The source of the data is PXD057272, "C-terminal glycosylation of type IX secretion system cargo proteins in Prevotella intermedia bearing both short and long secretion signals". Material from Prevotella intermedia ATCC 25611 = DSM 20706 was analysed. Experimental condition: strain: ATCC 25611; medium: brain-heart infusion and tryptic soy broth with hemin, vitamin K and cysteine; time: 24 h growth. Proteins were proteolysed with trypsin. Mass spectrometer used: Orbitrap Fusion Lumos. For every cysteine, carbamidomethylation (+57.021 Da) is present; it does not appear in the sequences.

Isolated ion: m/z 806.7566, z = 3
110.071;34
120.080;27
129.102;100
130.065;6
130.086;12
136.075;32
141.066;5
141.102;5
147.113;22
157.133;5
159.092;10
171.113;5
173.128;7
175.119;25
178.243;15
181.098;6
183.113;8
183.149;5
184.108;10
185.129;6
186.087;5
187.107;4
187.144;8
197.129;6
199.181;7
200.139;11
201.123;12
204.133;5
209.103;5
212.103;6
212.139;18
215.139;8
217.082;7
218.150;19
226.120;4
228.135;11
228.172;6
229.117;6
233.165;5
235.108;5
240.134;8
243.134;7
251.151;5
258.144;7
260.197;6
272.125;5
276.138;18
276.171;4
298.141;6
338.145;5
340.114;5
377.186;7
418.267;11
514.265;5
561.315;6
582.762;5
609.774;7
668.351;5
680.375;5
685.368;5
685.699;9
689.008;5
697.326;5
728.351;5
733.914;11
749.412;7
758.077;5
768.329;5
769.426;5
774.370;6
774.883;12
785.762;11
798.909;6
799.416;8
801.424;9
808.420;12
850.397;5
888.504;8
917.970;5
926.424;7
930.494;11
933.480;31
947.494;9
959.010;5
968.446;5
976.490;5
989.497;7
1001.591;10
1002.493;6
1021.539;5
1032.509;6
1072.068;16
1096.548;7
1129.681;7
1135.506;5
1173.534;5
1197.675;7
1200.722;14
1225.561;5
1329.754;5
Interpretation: M[Oxidation]KTDFEIAHEAKLELIDSIAK [almost certain, 99%]
Precursor error: -1.3 ppm
Matched intensity: 42%
Bonds covered: 13 of 20
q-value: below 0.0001
Protein: Formate--tetrahydrofolate ligase (fhs, A0A2D3NBK1)
Position in protein: 1-21
Organism: Prevotella intermedia
Peak annotations: 129.102 = y1-H2O, 110.071 = H immonium, 120.080 = F immonium, 147.113 = y1, 218.150 = y2, 276.138 = b2, 212.139 = b2-CH4SO, 1072.068 = y19++, 1200.722 = y11, 130.086 = y1-NH3, 201.123 = y2-NH3, 200.139 = y2-H2O, 733.914 = y13++, 418.267 = y4, 1001.591 = y9, 888.504 = y8, 1129.681 = y10, 377.186 = b3, 258.144 = y5-H2O++, 609.774 = b10++, 1021.539 = y18++, 338.145 = internal AHE, 1329.754 = y12, 768.329 = b6, 769.426 = y14++